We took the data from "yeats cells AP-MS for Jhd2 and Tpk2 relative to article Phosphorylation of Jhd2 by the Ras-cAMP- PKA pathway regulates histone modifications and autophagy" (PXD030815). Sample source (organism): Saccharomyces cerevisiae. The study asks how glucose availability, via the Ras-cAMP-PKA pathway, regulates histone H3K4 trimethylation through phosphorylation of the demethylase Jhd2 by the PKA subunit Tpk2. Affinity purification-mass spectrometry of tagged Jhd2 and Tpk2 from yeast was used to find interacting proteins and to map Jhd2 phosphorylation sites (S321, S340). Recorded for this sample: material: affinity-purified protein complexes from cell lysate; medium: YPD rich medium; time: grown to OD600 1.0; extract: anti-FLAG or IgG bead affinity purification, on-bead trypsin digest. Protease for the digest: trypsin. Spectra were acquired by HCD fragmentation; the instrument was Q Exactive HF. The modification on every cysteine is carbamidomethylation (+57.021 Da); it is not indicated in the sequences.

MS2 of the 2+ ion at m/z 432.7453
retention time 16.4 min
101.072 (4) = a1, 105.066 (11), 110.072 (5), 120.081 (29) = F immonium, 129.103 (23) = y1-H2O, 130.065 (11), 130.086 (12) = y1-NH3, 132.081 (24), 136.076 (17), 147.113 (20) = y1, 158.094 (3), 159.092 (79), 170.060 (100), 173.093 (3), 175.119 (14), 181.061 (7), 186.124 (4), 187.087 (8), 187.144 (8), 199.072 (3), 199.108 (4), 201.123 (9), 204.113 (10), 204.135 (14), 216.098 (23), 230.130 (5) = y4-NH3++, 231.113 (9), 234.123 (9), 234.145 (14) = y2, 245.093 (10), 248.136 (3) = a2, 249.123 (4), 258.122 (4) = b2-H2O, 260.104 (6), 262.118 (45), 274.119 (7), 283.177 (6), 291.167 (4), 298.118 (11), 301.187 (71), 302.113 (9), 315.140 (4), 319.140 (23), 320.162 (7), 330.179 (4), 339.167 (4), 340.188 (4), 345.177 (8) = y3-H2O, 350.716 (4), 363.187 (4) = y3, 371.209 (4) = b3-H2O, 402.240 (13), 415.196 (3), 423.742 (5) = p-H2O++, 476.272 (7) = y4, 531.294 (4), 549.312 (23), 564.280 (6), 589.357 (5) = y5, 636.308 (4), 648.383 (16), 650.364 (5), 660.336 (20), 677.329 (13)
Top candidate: QFLLESK
Reliability: probable, 90%
Formula: C40H65N9O12
Monoisotopic mass: 863.4753 Da
Mass error: +0.9 ppm
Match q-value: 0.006
Protein's organism: Saccharomyces cerevisiae
Residues the ladder does not order: Q1-F2